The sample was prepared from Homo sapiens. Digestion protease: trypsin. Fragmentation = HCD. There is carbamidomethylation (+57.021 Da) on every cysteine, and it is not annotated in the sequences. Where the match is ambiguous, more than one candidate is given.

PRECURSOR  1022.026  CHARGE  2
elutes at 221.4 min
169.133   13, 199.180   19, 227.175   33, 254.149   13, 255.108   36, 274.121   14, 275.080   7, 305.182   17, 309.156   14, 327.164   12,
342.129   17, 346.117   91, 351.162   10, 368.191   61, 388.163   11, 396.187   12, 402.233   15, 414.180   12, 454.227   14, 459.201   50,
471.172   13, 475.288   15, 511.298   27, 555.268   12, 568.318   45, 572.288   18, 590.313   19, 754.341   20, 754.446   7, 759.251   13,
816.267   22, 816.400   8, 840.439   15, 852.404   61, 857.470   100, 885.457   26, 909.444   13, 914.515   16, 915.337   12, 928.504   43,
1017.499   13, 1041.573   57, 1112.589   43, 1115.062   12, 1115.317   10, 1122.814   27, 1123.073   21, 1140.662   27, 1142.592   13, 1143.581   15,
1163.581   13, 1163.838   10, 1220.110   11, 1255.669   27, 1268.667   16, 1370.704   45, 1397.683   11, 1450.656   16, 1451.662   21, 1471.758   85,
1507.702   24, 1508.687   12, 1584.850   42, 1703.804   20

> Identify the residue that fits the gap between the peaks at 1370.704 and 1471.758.
The observed gap, 101.054, agrees with the residue mass of threonine (T), 101.048.

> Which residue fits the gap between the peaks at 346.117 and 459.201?
Gap 113.084: leucine or isoleucine (L/I), residue mass 113.084.

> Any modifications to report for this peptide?
Reportable modification: yes; deamidation on N7.

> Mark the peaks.
y3 at 305.182; b3 at 346.117; int NCI at 388.163; int PAVDA at 454.227; b4 at 459.201; y5 at 475.288; b5-NH3 at 555.268; b5 at 572.288; y6 at 590.313; y9-NH3 at 840.439; y9 at 857.470; y10 at 928.504; y12 at 1140.662; y13 at 1255.669; y14 at 1370.704; y15 at 1471.758; y16 at 1584.850

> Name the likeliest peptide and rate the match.
ANCIITN[Deamidated]DVLAPAVDAVASK, firm, 99%

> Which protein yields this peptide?
Acyl-coenzyme A synthetase ACSM3, mitochondrial (ACSM3, Q53FZ2), residues 168 to 187.

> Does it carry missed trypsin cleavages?
Missed cleavages: none.